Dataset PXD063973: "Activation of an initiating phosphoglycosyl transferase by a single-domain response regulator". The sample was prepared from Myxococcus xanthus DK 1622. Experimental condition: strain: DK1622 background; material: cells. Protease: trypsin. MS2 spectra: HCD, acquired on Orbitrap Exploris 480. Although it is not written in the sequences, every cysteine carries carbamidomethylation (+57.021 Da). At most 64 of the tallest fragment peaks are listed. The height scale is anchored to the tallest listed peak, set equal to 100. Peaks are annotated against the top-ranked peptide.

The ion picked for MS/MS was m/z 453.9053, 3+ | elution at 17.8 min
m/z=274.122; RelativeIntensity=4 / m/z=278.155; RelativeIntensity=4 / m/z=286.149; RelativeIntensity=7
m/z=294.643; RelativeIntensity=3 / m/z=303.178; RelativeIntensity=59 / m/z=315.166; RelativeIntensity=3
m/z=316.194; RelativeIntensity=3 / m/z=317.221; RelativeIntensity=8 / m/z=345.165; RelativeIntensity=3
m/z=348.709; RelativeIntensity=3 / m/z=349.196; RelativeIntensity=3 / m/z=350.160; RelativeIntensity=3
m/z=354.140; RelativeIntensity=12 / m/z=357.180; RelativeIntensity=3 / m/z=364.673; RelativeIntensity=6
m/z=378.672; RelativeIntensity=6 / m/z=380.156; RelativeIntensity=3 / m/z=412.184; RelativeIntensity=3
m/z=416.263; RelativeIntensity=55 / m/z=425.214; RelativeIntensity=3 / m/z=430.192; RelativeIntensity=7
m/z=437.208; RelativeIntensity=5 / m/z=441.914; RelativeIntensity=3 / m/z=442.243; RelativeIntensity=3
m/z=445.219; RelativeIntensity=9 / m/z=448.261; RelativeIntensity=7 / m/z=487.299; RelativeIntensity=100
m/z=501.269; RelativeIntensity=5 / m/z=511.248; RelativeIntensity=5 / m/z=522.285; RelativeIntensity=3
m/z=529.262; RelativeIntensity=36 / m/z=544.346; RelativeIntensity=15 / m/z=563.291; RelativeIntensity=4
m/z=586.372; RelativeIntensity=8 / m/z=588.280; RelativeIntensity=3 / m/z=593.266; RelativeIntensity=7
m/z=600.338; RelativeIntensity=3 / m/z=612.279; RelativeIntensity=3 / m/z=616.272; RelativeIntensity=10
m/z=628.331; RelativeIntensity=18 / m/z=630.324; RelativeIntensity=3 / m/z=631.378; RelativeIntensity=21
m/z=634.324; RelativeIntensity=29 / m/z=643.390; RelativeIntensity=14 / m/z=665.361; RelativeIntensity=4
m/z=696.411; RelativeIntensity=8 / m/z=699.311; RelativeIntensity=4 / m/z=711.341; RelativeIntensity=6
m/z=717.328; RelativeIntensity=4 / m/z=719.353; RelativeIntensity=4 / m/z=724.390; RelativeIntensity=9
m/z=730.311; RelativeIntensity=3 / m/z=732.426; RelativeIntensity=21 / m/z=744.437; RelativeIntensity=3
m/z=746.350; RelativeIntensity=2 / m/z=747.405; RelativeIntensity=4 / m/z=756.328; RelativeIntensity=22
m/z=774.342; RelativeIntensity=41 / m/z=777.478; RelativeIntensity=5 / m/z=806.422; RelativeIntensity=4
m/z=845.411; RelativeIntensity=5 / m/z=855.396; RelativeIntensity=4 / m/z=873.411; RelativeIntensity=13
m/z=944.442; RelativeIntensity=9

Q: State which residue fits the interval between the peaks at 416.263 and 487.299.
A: The observed gap, 71.036, agrees with the residue mass of alanine (A), 71.037.

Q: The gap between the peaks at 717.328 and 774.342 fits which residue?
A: Observed difference: 57.014. Matching residue: glycine (G). Residue mass: 57.021.

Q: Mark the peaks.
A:
mz,ion
303.178,y3
416.263,y4
487.299,y5
586.372,y6
643.390,y7
744.437,y8
354.140,b3
616.272,b5
717.328,b6
774.342,b7
873.411,b8
437.208,b8²⁺
944.442,b9
286.149,y3-NH3
699.311,b6-H2O
350.160,b6-H2O²⁺
756.328,b7-H2O
378.672,b7-H2O²⁺
855.396,b8-H2O
588.280,a5
746.350,a7
845.411,a8

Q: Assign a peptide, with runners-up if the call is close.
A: THDVYTGVALAGR (almost certain, 99%)
Likely also present: KGDEVVTSGGILGK (3+), giving y3 317.221, b4 430.192, b5 529.262, y6 544.346, b6 628.331, y7 631.378, y8 732.426